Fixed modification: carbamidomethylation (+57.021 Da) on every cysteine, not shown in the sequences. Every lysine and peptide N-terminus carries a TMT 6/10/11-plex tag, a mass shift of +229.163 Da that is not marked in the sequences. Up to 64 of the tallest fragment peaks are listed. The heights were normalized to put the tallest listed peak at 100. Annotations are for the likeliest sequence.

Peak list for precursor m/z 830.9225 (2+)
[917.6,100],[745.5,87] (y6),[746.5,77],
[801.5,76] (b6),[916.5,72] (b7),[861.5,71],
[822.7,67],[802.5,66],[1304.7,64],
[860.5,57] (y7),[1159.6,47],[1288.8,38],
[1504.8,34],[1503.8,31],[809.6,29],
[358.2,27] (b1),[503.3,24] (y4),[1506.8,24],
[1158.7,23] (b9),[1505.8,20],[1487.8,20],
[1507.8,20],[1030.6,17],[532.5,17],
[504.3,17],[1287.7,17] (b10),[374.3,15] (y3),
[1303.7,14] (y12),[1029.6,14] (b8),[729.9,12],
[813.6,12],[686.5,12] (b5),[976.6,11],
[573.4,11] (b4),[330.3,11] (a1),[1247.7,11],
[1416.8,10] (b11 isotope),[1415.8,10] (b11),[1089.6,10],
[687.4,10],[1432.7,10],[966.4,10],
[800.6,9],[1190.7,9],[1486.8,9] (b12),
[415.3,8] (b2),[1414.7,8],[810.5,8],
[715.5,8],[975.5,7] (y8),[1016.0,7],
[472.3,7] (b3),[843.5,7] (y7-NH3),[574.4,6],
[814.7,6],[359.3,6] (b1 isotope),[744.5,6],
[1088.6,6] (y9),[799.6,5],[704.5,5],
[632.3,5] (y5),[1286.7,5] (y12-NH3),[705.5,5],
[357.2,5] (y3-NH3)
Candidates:
  QGGTLDDLEEQAR (prob. 99%)
Calculated mass: 1659.8267 Da | Precursor mass error: +2.3 ppm | Matched intensity: 37% | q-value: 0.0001 | Taxon: Homo sapiens | Precursor neutral mass: 1659.830 Da

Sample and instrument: The material is from Homo sapiens. Sample conditions: run type: fraction series; strain: Jurkat; material: cells; health: T-cell acute lymphoblastic leukemia cell line; time: 4 hours; tmt channels: vehicle (DMSO) x3, ALV1 1 µM, ALV2 1 µM; fraction: 11. The peptides come from proteins digested with trypsin. Spectra were recorded on Orbitrap Fusion Lumos using CID fragmentation. Fragments were measured at unit resolution, so match them within 0.5 m/z.